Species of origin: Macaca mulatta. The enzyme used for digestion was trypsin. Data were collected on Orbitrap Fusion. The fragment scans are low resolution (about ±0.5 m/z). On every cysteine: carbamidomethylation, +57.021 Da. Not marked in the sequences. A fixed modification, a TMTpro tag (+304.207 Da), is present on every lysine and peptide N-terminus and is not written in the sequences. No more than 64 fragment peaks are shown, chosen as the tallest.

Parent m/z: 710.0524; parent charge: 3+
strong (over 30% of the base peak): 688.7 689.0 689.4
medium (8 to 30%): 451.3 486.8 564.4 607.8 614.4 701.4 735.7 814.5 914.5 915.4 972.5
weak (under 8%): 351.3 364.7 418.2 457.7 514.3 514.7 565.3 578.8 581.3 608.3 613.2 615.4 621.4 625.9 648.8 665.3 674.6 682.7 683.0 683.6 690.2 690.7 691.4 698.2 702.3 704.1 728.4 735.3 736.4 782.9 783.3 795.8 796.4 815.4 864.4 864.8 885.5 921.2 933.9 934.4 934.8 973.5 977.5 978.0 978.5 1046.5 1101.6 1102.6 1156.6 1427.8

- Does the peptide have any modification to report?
  Yes. On the peptide: oxidation on M3.

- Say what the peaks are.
  564.4 (y4), 701.4 (y5), 814.5 (y6), 885.5 (y7), 972.5 (y8), 486.8 (y8^2), 1101.6 (y9), 607.8 (y10^2), 665.3 (y11^2), 418.2 (b1), 581.3 (b2), 728.4 (b3), 914.5 (b5), 1156.6 (b7), 578.8 (b7^2), 1427.8 (b10), 782.9 (b11^2), 864.4 (b12^2), 921.2 (b13^2), 977.5 (b14^2), 565.3 (y4 isotope), 702.3 (y5 isotope), 815.4 (y6 isotope), 915.4 (b5 isotope), 973.5 (y8 isotope), 1102.6 (y9 isotope)

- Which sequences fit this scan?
  - IYM(ox)ADLESALHYILR (prob. 99%)

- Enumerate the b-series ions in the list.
  b1, b2, b3, b5, b7, b10, b11, b12, b13 and b14.